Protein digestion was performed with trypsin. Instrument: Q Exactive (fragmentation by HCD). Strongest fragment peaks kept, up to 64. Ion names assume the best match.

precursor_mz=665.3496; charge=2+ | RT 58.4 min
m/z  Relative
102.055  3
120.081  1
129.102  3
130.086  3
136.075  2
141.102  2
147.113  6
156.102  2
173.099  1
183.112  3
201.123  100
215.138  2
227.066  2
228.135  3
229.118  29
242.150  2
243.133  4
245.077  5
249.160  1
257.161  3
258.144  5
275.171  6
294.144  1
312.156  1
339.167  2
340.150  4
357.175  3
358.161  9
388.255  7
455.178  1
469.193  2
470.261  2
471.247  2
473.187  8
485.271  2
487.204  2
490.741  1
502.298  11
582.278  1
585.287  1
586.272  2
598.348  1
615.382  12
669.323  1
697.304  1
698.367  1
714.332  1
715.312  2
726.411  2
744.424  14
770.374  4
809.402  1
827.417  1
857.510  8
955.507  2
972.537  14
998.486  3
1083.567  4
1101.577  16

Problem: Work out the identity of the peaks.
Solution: 102.055 imm(E); 129.102 y1-H2O+; 130.086 y1-NH3+; 147.113 y1+; 201.123 a2+; 215.138 IE-CO internal; 227.066 ED-H2O internal; 228.135 LN internal; 229.118 b2+; 242.150 LQ internal; 243.133 IE internal; 245.077 ED internal; 257.161 y2-H2O+; 258.144 y2-NH3+; 275.171 y2+; 339.167 ELN-H2O internal; 340.150 b3-H2O+; 357.175 ELN internal; 358.161 b3+; 388.255 y3+; 455.178 b4-H2O+; 470.261 LELN internal; 471.247 IEDL internal; 473.187 b4+; 485.271 y4-NH3+; 487.204 EDLE internal; 502.298 y4+; 586.272 b5+; 615.382 y5+; 697.304 b6-H2O+; 715.312 b6+; 726.411 y6-H2O+; 744.424 y6+; 857.510 y7+; 955.507 y8-NH3+; 972.537 y8+; 1083.567 y9-H2O+; 1101.577 y9+

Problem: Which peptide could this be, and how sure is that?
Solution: DIEDLELNLQK (prob. 0.99)